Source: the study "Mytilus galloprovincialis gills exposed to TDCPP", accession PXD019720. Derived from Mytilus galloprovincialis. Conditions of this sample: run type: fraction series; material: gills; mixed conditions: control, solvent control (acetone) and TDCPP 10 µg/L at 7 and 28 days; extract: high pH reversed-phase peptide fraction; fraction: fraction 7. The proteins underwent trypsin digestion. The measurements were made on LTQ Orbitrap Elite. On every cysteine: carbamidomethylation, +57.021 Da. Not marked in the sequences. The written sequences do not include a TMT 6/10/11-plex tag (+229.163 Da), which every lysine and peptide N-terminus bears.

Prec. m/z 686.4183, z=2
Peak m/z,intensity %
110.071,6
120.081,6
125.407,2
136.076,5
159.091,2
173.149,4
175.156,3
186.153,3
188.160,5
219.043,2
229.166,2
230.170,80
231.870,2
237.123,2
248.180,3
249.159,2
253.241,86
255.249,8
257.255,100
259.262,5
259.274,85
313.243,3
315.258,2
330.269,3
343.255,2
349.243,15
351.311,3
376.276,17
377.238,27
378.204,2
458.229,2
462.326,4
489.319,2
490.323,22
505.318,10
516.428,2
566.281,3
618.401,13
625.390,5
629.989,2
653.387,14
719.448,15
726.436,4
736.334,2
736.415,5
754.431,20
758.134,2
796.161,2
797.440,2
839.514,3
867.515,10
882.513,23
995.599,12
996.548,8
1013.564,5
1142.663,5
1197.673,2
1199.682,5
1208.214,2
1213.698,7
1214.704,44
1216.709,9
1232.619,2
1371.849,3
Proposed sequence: FLYTLEK, 99%
Molecular formula: C61[13C]8H108N10[15N]2O16
Theoretical neutral mass: 1370.8215 Da
Bonds covered: 6 of 6
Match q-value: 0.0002
From protein: Dynein heavy chain tail domain-containing protein (MGAL_10B018275, A0A8B6FLH4)
Residues: 377-383
Organism: Mytilus galloprovincialis
Residues the ladder does not order: none
Peak identities: 230.17 cleaved tag, 377.24 b1, 882.51 y5, 490.32 b2, 754.43 b4, 376.28 y1, 719.45 y4, 349.24 a1, 653.39 b3, 618.40 y3, 995.60 y6, 867.52 b5, 505.32 y2, 996.55 b6, 120.08 imm. F, 625.39 a3, 136.08 imm. Y, 736.42 b4-H2O, 462.33 a2, 726.44 a4, 378.20 internal LYT